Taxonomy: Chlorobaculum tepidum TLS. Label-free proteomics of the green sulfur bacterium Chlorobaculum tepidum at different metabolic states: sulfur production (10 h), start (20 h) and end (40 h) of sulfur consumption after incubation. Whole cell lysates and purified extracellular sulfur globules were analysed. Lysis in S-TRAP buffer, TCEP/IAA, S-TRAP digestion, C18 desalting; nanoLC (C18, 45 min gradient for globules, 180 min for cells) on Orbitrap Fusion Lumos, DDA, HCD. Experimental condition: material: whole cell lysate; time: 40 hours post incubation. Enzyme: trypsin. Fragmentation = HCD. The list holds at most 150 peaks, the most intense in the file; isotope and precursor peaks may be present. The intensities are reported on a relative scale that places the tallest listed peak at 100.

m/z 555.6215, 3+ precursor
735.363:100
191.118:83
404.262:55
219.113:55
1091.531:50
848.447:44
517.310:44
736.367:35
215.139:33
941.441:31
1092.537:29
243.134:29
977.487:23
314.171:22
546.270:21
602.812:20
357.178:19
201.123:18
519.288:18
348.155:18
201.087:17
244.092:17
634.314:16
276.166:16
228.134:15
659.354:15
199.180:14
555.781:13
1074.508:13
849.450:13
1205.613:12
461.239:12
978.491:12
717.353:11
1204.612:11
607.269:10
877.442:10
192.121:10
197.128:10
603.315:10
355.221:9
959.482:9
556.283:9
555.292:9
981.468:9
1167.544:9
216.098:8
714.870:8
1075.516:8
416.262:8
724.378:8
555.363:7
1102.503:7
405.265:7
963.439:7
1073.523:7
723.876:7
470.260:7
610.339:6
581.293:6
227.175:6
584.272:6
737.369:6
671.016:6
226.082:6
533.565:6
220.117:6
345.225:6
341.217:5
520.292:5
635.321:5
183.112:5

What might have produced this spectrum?
FAELINEITDDTRK
Assignment confidence: 0.99
Could also be: none in contention

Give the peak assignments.
mz,ion
191.118,a(2)
192.121,a(2) iso1
197.128,internal IT-H2O
199.180,internal LI-CO
201.087,internal AE
215.139,internal IT
216.098,internal NE-CO
219.113,b(2)
220.117,b(2) iso1
226.082,internal NE-H2O
227.175,internal LI
228.134,internal IN
243.134,internal EL
244.092,internal NE
314.171,internal AEL
341.217,internal LIN
348.155,b(3)
357.178,internal INE
404.262,y(3)
405.265,y(3) iso1
461.239,b(4)
470.260,internal ELIN
519.288,y(4)
520.292,y(4) iso1
546.270,y(9)^2
602.812,y(10)^2
603.315,y(10)^2 iso1
634.314,y(5)
635.321,y(5) iso1
659.354,y(11)^2
714.870,y(12)-H2O^2
717.353,y(6)-H2O
723.876,y(12)^2
724.378,y(12)^2 iso1
735.363,y(6)
736.367,y(6) iso1
737.369,y(6) iso2
848.447,y(7)
849.450,y(7) iso1
959.482,y(8)-H2O
977.487,y(8)
978.491,y(8) iso1
1073.523,y(9)-H2O
1074.508,y(9)-NH3
1075.516,y(9)-NH3 iso1
1091.531,y(9)
1092.537,y(9) iso1
1204.612,y(10)
1205.613,y(10) iso1

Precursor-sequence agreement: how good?
A theoretical m/z of 555.6212 puts the error at +0.6 ppm.

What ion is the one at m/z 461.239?
mz=461.239; ion=b(4); description=the first 4 residues (FAEL), charge 1+

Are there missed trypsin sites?
Yes, 1: after R13.